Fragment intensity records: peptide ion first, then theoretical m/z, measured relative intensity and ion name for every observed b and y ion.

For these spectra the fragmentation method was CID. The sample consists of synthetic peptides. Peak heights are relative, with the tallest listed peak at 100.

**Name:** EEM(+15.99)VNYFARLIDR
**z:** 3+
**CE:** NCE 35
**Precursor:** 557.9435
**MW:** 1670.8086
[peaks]
175.119 2% y1,
202.119 1% y3²⁺,
259.092 1% b2,
290.146 4% y2,
336.711 8% y5²⁺,
372.230 17% y6²⁺,
403.230 9% y3,
406.128 1% b3,
445.764 52% y7²⁺,
505.196 1% b4,
516.314 6% y4,
527.296 40% y8²⁺,
578.758 1% b9²⁺,
584.317 100% y9²⁺,
619.239 1% b5,
633.851 74% y10²⁺,
635.300 2% b10²⁺,
707.369 16% y11²⁺,
743.452 1% y6,
771.890 1% y12²⁺,
782.303 1% b6,
890.521 1% y7,
929.371 1% b7,
1000.408 1% b8

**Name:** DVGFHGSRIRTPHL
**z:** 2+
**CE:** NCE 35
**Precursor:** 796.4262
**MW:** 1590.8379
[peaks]
269.161 2% y2,
272.124 1% b3,
366.214 2% y3,
419.193 1% b4,
428.707 1% b8²⁺,
467.261 1% y4,
485.249 1% b9²⁺,
490.293 1% y8²⁺,
518.804 2% y9²⁺,
556.251 2% b5,
563.299 2% b10²⁺,
587.334 2% y10²⁺,
613.273 3% b6,
613.823 3% b11²⁺,
623.362 2% y5,
660.868 1% y11²⁺,
662.349 1% b12²⁺,
689.379 5% y12²⁺,
700.305 2% b7,
730.879 32% b13²⁺,
736.446 3% y6,
738.913 100% y13²⁺,
856.406 2% b8,
892.548 1% y7,
969.490 1% b9,
979.580 1% y8,
1036.601 1% y9,
1125.591 2% b10,
1173.660 1% y10,
1226.639 1% b11

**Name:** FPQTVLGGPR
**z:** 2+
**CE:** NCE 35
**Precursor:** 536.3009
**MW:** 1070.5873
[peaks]
175.119 1% y1,
245.128 8% b2,
250.153 1% y5²⁺,
272.172 2% y2,
329.193 10% y3,
350.211 1% y7²⁺,
373.187 6% b3,
386.215 42% y4,
414.240 7% y8²⁺,
462.767 100% y9²⁺,
474.235 7% b4,
499.299 50% y5,
573.303 11% b5,
598.367 24% y6,
686.387 10% b6,
699.415 48% y7,
743.409 3% b7,
800.430 11% b8,
827.473 44% y8,
897.483 1% b9,
924.526 3% y9

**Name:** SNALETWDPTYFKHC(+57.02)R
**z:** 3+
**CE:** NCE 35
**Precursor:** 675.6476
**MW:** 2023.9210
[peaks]
202.082 5% b2,
273.119 17% b3,
335.150 1% y2,
374.190 2% y5²⁺,
386.203 5% b4,
472.209 5% y3,
506.245 2% y7²⁺,
515.246 19% b5,
554.771 33% y8²⁺,
600.303 13% y4,
612.285 24% y9²⁺,
616.294 10% b6,
705.325 39% y10²⁺,
747.372 3% y5,
755.848 72% y11²⁺,
777.367 3% b13²⁺,
802.373 10% b7,
820.370 100% y12²⁺,
876.912 66% y13²⁺,
910.435 3% y6,
912.430 44% y14²⁺,
917.400 5% b8,
969.452 3% y15²⁺,
1011.483 2% y7,
1014.453 1% b9,
1108.536 4% y8,
1223.563 1% y9,
1278.564 1% b11,
1639.732 1% y12

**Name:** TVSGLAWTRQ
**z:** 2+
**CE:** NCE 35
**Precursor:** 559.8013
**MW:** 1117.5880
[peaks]
201.123 33% b2,
288.155 7% b3,
303.178 27% y2,
345.177 4% b4,
404.225 86% y3,
416.227 1% y7²⁺,
458.261 23% b5,
459.743 72% y8²⁺,
486.767 52% b9²⁺,
509.277 7% y9²⁺,
529.298 50% b6,
590.305 100% y4,
661.342 51% y5,
715.377 28% b7,
774.426 8% y6,
816.425 11% b8,
831.447 12% y7,
918.479 86% y8,
972.526 64% b9

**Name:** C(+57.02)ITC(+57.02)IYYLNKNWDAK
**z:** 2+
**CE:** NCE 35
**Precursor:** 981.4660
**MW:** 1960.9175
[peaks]
274.122 1% b2,
333.177 8% y3,
375.170 14% b3,
438.222 5% y7²⁺,
519.256 16% y4,
535.200 6% b4,
576.296 2% y9²⁺,
633.299 32% y5,
648.284 16% b5,
657.828 5% y10²⁺,
665.320 11% b10²⁺,
714.370 18% y11²⁺,
722.342 6% b11²⁺,
761.394 31% y6,
794.385 21% y12²⁺,
811.348 10% b6,
815.381 5% b12²⁺,
844.909 38% y13²⁺,
875.437 73% y7,
901.451 6% y14²⁺,
908.413 12% b14²⁺,
974.411 5% b7,
988.521 16% y8,
1087.495 14% b8,
1151.584 67% y9,
1201.538 10% b9,
1314.648 100% y10,
1329.633 9% b10,
1427.732 14% y11,
1443.676 7% b11,
1587.762 10% y12,
1629.755 12% b12,
1688.810 14% y13,
1744.782 42% b13,
1815.819 2% b14

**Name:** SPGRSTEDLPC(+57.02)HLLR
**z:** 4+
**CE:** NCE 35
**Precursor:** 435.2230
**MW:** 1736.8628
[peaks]
175.119 2% y1,
185.092 4% b2,
201.147 2% y3²⁺,
242.114 1% b3,
243.127 1% b5²⁺,
265.815 1% y6³⁺,
269.677 2% y4²⁺,
288.203 4% y2,
293.651 2% b6²⁺,
303.509 1% y7³⁺,
341.852 1% y8³⁺,
349.692 4% y5²⁺,
358.172 8% b7²⁺,
398.215 26% b4,
398.218 26% y6²⁺,
401.287 6% y3,
415.686 8% b8²⁺,
418.548 2% y10³⁺,
446.535 2% b12³⁺,
454.760 15% y7²⁺,
472.228 4% b9²⁺,
484.230 1% b13³⁺,
485.247 1% b5,
499.593 1% y12³⁺,
512.274 17% y8²⁺,
518.600 100% y13³⁺,
538.346 7% y4,
550.951 53% y14³⁺,
576.795 7% y9²⁺,
586.294 2% b6,
600.769 1% b11²⁺,
627.319 2% y10²⁺,
669.299 1% b12²⁺,
670.835 1% y11²⁺,
698.377 2% y5,
715.337 1% b7,
725.841 1% b13²⁺,
795.429 3% y6,
830.364 1% b8,
943.448 1% b9,
1023.540 1% y8

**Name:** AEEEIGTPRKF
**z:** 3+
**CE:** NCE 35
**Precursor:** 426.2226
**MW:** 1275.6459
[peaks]
166.086 3% y1,
201.087 12% b2,
274.171 1% y4²⁺,
294.181 1% y2,
324.695 1% y5²⁺,
330.130 1% b3,
353.206 4% y6²⁺,
409.748 4% y7²⁺,
450.282 1% y3,
459.172 1% b4,
474.269 9% y8²⁺,
492.243 1% b9²⁺,
538.790 100% y9²⁺,
547.335 2% y4,
556.291 2% b10²⁺,
572.256 1% b5,
603.312 6% y10²⁺,
629.278 1% b6,
648.383 1% y5,
705.404 1% y6,
818.488 1% y7,
947.531 1% y8,
1076.573 1% y9

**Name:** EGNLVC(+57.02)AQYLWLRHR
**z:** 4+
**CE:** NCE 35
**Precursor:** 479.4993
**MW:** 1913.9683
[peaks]
175.119 1% y1,
187.071 1% b2,
194.459 1% y4³⁺,
256.486 1% y5³⁺,
294.180 1% y6³⁺,
301.114 1% b3,
312.178 1% y2,
348.535 4% y7³⁺,
384.225 5% y5²⁺,
391.221 4% y8³⁺,
414.198 8% b4,
414.900 10% y9³⁺,
440.767 10% y6²⁺,
468.244 81% y10³⁺,
468.279 81% y3,
501.266 100% y11³⁺,
513.267 5% b5,
522.299 19% y7²⁺,
538.961 7% y12³⁺,
576.975 1% y13³⁺,
581.363 3% y4,
586.328 22% y8²⁺,
621.846 28% y9²⁺,
673.297 2% b6,
701.862 46% y10²⁺,
744.334 1% b7,
751.396 1% y11²⁺,
767.442 1% y5,
802.406 1% b13²⁺,
864.959 1% y13²⁺,
872.393 1% b8,
893.470 1% y14²⁺,
1035.456 1% b9

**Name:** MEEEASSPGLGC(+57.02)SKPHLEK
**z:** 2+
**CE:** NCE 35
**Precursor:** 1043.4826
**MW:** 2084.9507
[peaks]
389.239 4% y3,
390.133 3% b3,
519.176 2% b4,
526.298 2% y4,
528.269 2% y9²⁺,
590.213 7% b5,
613.322 1% y11²⁺,
623.351 32% y5,
661.848 9% y12²⁺,
677.245 3% b6,
705.364 5% y13²⁺,
732.311 1% b14²⁺,
748.880 4% y14²⁺,
751.446 4% y6,
764.277 5% b7,
784.398 12% y15²⁺,
838.478 6% y7,
848.920 8% y16²⁺,
849.367 8% b16²⁺,
861.329 1% b8,
905.909 10% b17²⁺,
913.441 19% y17²⁺,
918.351 1% b9,
970.430 29% b18²⁺,
998.509 10% y8,
1031.435 3% b10,
1055.530 17% y9,
1088.456 1% b11,
1168.614 4% y10,
1225.636 7% y11,
1248.487 3% b12,
1322.688 100% y12,
1335.519 2% b13,
1409.721 22% y13,
1463.614 9% b14,
1496.753 16% y14,
1560.667 1% b15,
1567.790 4% y15,
1696.832 1% y16,
1697.726 5% b16,
1810.810 1% b17,
1939.852 1% b18

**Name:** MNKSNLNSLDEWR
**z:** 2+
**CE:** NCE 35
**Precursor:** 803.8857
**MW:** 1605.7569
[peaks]
246.091 3% b2,
361.198 52% y2,
374.186 9% b3,
401.697 1% b7²⁺,
403.196 1% y6²⁺,
445.213 1% b8²⁺,
460.217 1% y7²⁺,
461.218 11% b4,
490.241 53% y3,
501.755 1% b9²⁺,
559.269 2% b10²⁺,
575.261 7% b5,
605.268 26% y4,
617.297 6% y10²⁺,
623.790 2% b11²⁺,
681.344 89% y11²⁺,
688.345 19% b6,
718.352 19% y5,
738.365 25% y12²⁺,
805.384 2% y6,
889.420 4% b8,
919.427 55% y7,
1002.504 10% b9,
1032.511 31% y8,
1117.531 42% b10,
1146.554 49% y9,
1233.586 100% y10,
1246.573 25% b11,
1361.681 5% y11,
1432.653 6% b12,
1475.724 1% y12

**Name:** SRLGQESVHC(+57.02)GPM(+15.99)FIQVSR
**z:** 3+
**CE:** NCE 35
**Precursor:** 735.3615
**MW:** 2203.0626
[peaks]
244.140 1% b2,
245.143 3% y4²⁺,
262.151 2% y2,
336.177 1% b6²⁺,
357.224 2% b3,
361.219 7% y3,
375.219 2% y6²⁺,
379.693 2% b7²⁺,
414.246 1% b4,
429.227 3% b8²⁺,
489.278 13% y4,
497.757 31% b9²⁺,
525.774 4% y9²⁺,
542.305 8% b5,
577.772 31% b10²⁺,
602.362 15% y5,
605.789 26% y10²⁺,
606.283 40% b11²⁺,
654.809 8% b12²⁺,
671.347 33% b6,
674.318 30% y11²⁺,
723.853 100% y12²⁺,
728.327 5% b13²⁺,
749.430 11% y6,
758.379 8% b7,
767.369 9% y13²⁺,
831.890 6% y14²⁺,
857.448 44% b8,
858.403 28% b15²⁺,
895.919 12% y15²⁺,
896.466 12% y7,
922.433 15% b16²⁺,
924.430 13% y16²⁺,
980.972 14% y17²⁺,
993.519 34% y8,
994.506 44% b9,
1050.540 29% y9,
1059.023 3% y18²⁺,
1154.537 5% b10,
1210.571 21% y10,
1211.559 13% b11,
1308.611 1% b12,
1347.630 1% y11,
1446.698 1% y12,
1455.647 1% b13

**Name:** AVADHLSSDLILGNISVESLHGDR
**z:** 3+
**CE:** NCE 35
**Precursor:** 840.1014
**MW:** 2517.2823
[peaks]
290.146 2% y2,
299.159 1% y5²⁺,
304.164 1% b6²⁺,
342.675 2% y6²⁺,
347.167 10% y3,
357.177 2% b4,
391.196 1% b8²⁺,
407.196 2% y7²⁺,
448.709 1% b9²⁺,
456.730 4% y8²⁺,
484.226 20% y4,
494.236 7% b5,
500.246 11% y9²⁺,
505.251 5% b10²⁺,
556.788 7% y10²⁺,
561.793 8% b11²⁺,
597.310 10% y5,
607.320 17% b6,
613.810 7% y11²⁺,
618.335 8% b12²⁺,
642.321 14% y12²⁺,
646.846 8% b13²⁺,
684.342 27% y6,
694.352 7% b7,
698.863 15% y13²⁺,
703.867 13% b14²⁺,
755.405 6% y14²⁺,
760.409 35% b15²⁺,
781.384 3% b8,
803.925 8% b16²⁺,
813.385 38% y7,
853.460 2% b17²⁺,
869.460 3% y16²⁺,
896.411 13% b9,
912.453 30% y8,
917.981 2% b18²⁺,
956.492 44% y18²⁺,
961.497 2% b19²⁺,
999.485 100% y9,
1009.495 39% b10,
1013.034 22% y19²⁺,
1018.039 1% b20²⁺,
1081.564 11% y20²⁺,
1086.568 22% b21²⁺,
1112.569 12% y10,
1115.079 4% b22²⁺,
1122.579 54% b11,
1139.077 6% y21²⁺,
1172.593 17% b23²⁺,
1226.612 9% y11,
1235.663 19% b12,
1283.634 24% y12,
1292.684 8% b13,
1396.718 8% y13,
1406.727 8% b14,
1509.802 1% y14,
1519.812 6% b15,
1606.844 1% b16,
1622.886 1% y15,
1705.912 1% b17,
1737.913 1% y16,
1824.945 1% y17,
1834.954 1% b18,
1921.987 1% b19